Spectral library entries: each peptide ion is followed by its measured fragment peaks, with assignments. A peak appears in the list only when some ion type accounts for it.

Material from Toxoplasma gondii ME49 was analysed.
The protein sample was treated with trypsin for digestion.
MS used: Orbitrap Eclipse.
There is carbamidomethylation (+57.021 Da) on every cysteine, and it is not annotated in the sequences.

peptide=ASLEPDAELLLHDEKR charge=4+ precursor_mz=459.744
102.05 / 182 immonium E, 110.07 / 178 immonium H, 131.08 / 107 a2, 159.08 / 192 b2, 173.13 / 376 internal SL-28,
175.12 / 360 y1, 199.18 / 223 internal LL-28, 201.09 / 125 internal AE, 201.12 / 120 internal SL, 213.09 / 225 internal PD,
215.14 / 362 internal LE-28, 227.18 / 102 internal LL, 243.13 / 256 internal LE, 251.15 / 80 internal LH, 254.15 / 368 b3-18,
284.13 / 142 internal PDA, 303.21 / 415 y2, 314.17 / 127 internal AEL, 316.11 / 89 internal DAE, 342.68 / 801 y5^2+,
373.21 / 95 a4, 399.22 / 465 y6^2+, 401.20 / 248 b4, 413.17 / 197 internal EPDA, 432.26 / 241 y3,
455.76 / 404 y7^2+, 479.26 / 218 y12^3+, 498.26 / 68 b5, 512.30 / 460 y8^2+, 526.26 / 94 internal PDAEL,
547.29 / 549 y4, 567.82 / 232 y9-18^2+, 576.82 / 203 y9^2+, 612.34 / 233 y10^2+, 660.85 / 77 y11-18^2+,
669.86 / 322 y11^2+, 684.34 / 999 y5, 718.39 / 401 y12^2+, 773.90 / 81 y13-18^2+, 797.43 / 737 y6,
910.51 / 376 y7, 1023.60 / 186 y8
Certainty: 99%

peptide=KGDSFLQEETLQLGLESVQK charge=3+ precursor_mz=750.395
120.08 / 290 immonium F, 129.10 / 209 y1-18, 143.12 / 106 internal LG-28, 147.11 / 138 y1, 171.11 / 96 internal LG,
242.15 / 253 internal LQ, 257.16 / 119 y2-18, 258.14 / 194 y2-17, 275.17 / 166 y2, 461.27 / 331 y4,
535.25 / 103 b5, 559.26 / 120 b10-18^2+, 568.26 / 175 b10^2+, 590.32 / 273 y5, 616.30 / 117 b11-17^2+,
648.33 / 283 b6, 686.36 / 129 y6-17, 703.40 / 216 y6, 760.42 / 999 y7, 776.39 / 292 b7,
873.51 / 679 y8, 905.43 / 232 b8, 984.54 / 297 y9-17, 1001.56 / 246 y9, 1034.49 / 233 b9,
1117.51 / 373 b10-18, 1135.53 / 455 b10, 1230.58 / 111 b11-18, 1248.60 / 144 b11, 1376.68 / 231 b12
Certainty: 99%